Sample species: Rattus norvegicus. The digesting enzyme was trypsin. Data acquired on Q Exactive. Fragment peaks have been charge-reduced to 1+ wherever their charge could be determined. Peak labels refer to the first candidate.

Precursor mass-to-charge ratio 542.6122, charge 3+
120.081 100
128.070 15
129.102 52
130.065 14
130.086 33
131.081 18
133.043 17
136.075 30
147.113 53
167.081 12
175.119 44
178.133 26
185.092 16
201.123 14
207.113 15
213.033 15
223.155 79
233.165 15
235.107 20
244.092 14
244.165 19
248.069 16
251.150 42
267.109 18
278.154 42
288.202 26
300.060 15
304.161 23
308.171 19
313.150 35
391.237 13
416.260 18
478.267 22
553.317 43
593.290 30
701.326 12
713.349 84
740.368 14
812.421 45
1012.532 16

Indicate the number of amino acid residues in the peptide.
Residues: 13.

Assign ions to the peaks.
F immonium 120.081; y5 713.349; a2 223.155; y6 812.421; y1 175.119; y4 553.317; b2 251.150; y2 288.202; internal-FS 235.107; y3 416.260; C(cam) immonium 133.043; y8 1012.532; internal-FS-CO 207.113; internal-SL 201.123; b6 701.326

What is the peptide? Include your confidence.
HIFSESLVC[+57.0215]HQIR (high)

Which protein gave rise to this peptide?
Unconventional myosin-Ib (Myo1b, Q05096), residues 605 to 617.